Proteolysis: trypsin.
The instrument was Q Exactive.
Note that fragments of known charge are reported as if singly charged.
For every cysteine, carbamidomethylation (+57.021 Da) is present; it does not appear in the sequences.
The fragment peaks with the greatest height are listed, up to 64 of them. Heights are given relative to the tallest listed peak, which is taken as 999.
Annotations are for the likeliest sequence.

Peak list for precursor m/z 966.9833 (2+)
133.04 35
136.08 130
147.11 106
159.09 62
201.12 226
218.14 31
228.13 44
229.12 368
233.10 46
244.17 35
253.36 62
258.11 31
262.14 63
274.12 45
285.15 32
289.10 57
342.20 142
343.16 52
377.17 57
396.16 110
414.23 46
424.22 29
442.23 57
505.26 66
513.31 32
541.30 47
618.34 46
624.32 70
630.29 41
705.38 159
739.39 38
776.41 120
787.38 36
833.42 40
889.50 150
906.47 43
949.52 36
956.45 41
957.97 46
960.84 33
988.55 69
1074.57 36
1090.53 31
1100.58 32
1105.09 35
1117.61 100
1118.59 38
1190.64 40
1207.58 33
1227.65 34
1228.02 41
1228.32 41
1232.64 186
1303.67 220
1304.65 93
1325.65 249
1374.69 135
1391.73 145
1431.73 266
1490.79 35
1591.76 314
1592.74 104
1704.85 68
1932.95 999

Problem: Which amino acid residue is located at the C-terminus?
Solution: The residue is lysine (K).

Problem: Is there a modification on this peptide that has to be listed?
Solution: No, nothing to report.

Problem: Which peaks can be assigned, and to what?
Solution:
1932.95,p
229.12,b2
1591.76,y15
1431.73,y14
201.12,a2
1303.67,y12
1232.64,y11
705.38,y6
889.50,y8
342.20,b3
776.41,y7
147.11,y1
1117.61,y10
1704.85,y16
505.26,y4
262.14,y2
289.10,int(CGA)
377.17,y3
618.34,y5
957.97,p-H2O 2+
274.12,int(LC)
630.29,b6
787.38,y15-H2O 2+
133.04,Imm-C(cam)
1100.58,y10-NH3
258.11,int(AAD)

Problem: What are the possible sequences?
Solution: DILCGAADEVLASLKDDK
How sure: confident
Competing matches: none found

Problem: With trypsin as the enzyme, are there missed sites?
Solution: Missed cleavage count: 1; located after K15.

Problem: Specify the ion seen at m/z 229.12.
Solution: Assignment for m/z 229.12: b2, i.e. the first 2 residues (DI), charge 1+.